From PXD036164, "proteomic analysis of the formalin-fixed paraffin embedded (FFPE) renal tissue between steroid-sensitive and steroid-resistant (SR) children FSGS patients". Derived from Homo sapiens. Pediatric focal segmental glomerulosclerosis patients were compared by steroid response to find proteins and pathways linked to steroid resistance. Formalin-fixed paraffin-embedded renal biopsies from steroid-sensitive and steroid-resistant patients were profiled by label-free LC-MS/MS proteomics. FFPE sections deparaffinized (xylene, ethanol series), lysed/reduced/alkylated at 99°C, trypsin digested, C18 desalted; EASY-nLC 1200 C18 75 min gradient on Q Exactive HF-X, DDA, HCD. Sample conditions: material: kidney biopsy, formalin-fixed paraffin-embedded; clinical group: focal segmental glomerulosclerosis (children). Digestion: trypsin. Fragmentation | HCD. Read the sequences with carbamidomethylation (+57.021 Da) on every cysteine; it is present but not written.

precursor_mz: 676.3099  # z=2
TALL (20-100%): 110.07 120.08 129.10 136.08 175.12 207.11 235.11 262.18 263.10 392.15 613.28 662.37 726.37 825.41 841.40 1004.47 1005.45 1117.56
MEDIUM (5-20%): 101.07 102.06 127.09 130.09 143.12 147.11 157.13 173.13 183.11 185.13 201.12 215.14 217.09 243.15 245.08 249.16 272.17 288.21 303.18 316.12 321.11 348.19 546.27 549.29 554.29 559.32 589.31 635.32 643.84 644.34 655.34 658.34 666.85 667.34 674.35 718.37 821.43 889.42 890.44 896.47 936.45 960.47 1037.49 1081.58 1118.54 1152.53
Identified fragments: y(1) 175.12, y(2) 303.18, y(4) 613.28, y(5) 726.37, y(6) 889.42, y(7) 960.47, b(2) 263.10, b(3) 392.15, y(5)-CH4SO 662.37, a(2) 235.11, int(AYI) 348.19, immonium Q 101.07, immonium E 102.06, immonium F 120.08, immonium Y 136.08
Call: FDEAYIYM(+15.99)QR (confident, 99%)
PTMs: oxidation on M8; Elemental formula: C61H86N14O19S; Calculated mass: 1350.5914 Da; Matched intensity: 40%; Source protein: Tetratricopeptide repeat protein 19, mitochondrial (TTC19, Q6DKK2); Location: 295-304; Taxon: Homo sapiens